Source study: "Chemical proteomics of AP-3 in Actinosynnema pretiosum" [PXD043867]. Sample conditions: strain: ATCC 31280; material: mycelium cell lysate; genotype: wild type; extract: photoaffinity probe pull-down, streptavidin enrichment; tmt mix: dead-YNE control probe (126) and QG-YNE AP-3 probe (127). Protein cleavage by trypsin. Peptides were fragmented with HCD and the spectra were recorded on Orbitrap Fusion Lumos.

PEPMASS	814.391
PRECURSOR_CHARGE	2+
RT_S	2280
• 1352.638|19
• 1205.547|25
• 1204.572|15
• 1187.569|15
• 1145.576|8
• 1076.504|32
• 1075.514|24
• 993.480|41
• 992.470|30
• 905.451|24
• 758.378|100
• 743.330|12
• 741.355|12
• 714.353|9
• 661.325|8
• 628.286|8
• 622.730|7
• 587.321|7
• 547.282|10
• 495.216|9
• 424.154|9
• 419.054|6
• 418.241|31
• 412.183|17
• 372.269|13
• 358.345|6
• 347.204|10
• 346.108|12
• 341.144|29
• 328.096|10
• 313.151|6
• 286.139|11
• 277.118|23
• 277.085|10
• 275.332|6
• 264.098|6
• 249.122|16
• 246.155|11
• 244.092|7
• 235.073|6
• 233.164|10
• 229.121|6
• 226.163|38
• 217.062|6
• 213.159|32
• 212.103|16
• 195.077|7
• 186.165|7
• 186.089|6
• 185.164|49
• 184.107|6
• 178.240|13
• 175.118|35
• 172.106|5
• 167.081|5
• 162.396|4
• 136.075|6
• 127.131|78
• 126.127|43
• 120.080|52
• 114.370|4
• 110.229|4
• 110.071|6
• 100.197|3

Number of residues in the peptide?
14 residues.

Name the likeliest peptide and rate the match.
- VLFEM[Oxidation]SFPNEATAR (very high, 99%)

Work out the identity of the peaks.
175.118 [y1], 246.155 [y2], 347.204 [y3], 418.241 [y4], 547.282 [y5], 661.325 [y6], 758.378 [y7], 905.451 [y8], 992.470 [y9], 213.159 [b2], 741.355 [y7-NH3], 1075.514 [y10-CH4SO], 185.164 [a2], 341.144 [internal PNE], 412.183 [internal PNEA], 424.154 [internal FEM[Oxidation]], 120.080 [immonium F], 186.165 [a2 isotope]

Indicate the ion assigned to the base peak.
It is y7 at m/z 758.378: the last 7 residues (PNEATAR), charge 1+.

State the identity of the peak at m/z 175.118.
The ion at m/z 175.118 is y1, corresponding to the last residue (R), charge 1+.

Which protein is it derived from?
Large ribosomal subunit protein uL16 (rplP, A0AA45L2T7), residues 102 to 115.